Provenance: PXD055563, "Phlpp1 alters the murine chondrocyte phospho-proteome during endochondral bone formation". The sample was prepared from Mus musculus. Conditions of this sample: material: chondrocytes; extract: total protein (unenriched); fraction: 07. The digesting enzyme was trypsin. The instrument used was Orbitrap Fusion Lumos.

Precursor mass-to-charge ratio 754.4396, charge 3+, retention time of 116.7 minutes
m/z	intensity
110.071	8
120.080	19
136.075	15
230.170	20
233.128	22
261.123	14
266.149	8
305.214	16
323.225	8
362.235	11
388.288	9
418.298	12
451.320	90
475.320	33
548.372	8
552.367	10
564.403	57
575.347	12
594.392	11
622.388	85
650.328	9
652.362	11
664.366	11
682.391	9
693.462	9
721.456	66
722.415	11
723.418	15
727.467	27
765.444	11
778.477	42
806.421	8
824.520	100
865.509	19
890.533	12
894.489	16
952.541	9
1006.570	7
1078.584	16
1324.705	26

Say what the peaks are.
451.320 y1; 564.403 y2; 727.467 y3; 824.520 y4; 362.235 b1; 475.320 b2; 622.388 b3; 721.456 b4; 778.477 b5; 865.509 b6; 952.541 b7; 1324.705 b11; 1078.584 b9-H2O; 594.392 a3; 693.462 a4; 233.128 int. PY-CO; 261.123 int. PY; 120.080 immonium F; 136.075 immonium Y; 305.214 whole tag

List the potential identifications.
[+304.2071]-GLFVGSSGSLDLPYLK[+304.2071]
Confidence: very high
Competing matches: none found

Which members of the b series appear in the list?
b1, b2, b3, b4, b5, b6, b7 and b11.

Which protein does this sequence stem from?
Chondroitin sulfate proteoglycan 4 (Cspg4, Q8VHY0), residues 146 to 161.

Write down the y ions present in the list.
y1, y2, y3 and y4.